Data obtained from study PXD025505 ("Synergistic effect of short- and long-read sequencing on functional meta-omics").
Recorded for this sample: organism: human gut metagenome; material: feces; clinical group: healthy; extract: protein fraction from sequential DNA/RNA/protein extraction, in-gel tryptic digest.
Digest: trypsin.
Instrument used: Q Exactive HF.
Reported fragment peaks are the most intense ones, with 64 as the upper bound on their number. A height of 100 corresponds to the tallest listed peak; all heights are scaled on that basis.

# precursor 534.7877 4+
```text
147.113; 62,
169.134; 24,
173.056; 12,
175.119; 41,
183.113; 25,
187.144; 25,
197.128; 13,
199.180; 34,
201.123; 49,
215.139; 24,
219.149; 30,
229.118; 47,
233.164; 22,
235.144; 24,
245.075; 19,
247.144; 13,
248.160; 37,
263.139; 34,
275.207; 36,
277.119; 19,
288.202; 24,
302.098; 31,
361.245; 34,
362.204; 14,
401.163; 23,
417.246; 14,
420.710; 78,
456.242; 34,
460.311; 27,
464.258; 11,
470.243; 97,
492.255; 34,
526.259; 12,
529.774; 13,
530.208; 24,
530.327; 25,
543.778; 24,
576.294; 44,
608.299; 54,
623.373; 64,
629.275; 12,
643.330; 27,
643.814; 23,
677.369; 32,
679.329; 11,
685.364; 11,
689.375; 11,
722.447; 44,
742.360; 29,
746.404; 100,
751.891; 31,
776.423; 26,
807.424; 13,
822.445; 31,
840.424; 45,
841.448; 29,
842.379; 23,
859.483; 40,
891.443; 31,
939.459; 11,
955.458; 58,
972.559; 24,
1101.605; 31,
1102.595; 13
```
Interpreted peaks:
mz,ion
147.113,y1 +K
248.160,y2 +T
361.245,y3 +L
460.311,y4 +V
623.373,y5 +Y
722.447,y6 +V
492.255,b5
840.424,b8 +PHN
420.710,b8++
470.243,b9++ +V
543.778,b10++ +F
608.299,b11++ +E
643.814,b12++ +A
417.246,y7-NH3++
464.258,a5
Peptide: PGTVHPHNVFEAQVYVLTK [0.99]
PTMs: none | Elemental formula: C99H150N26O27 | Precursor mass error: +2.5 ppm | Matched intensity: 33% | Measured neutral mass: 2135.122 Da | Stretches of unproven order: P1-H5, P6-N8